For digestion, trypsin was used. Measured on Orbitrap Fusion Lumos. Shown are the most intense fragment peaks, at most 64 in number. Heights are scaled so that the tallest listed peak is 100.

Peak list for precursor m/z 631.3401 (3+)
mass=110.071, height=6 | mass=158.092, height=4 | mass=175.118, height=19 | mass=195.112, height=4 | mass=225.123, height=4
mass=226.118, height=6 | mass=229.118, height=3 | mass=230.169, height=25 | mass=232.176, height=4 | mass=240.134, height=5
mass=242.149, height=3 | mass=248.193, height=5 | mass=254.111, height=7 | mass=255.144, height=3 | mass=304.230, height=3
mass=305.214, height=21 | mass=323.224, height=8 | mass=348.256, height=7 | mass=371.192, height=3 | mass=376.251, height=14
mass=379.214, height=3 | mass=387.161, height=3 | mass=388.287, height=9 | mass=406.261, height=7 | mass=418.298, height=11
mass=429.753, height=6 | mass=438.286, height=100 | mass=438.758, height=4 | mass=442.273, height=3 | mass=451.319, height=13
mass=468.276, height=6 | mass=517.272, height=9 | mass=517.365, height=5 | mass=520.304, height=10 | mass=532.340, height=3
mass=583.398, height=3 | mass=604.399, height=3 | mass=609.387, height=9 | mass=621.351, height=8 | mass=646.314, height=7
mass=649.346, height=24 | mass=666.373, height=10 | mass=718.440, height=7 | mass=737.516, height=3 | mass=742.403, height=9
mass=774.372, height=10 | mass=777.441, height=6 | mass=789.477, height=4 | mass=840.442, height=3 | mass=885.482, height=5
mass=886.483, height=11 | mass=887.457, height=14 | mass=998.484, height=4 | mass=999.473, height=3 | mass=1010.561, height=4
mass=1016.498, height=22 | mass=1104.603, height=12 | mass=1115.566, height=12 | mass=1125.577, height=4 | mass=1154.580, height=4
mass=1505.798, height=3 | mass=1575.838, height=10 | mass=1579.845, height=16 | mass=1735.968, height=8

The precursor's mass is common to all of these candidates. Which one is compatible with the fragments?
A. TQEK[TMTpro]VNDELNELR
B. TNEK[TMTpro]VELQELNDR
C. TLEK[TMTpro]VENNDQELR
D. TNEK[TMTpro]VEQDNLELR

It is B, TNEK[TMTpro]VELQELNDR.

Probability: 99%
Peak labels: 175.118 (y1), 517.272 (y4), 646.314 (y5), 774.372 (y6), 887.457 (y7), 1016.498 (y8), 1115.566 (y9), 777.441 (b4), 438.758 (b5++), 158.092 (y1-NH3), 387.161 (y3-NH3), 998.484 (y8-H2O), 999.473 (y8-NH3), 429.753 (b5-H2O++), 371.192 (int(ELQ)), 305.214 (tag ion)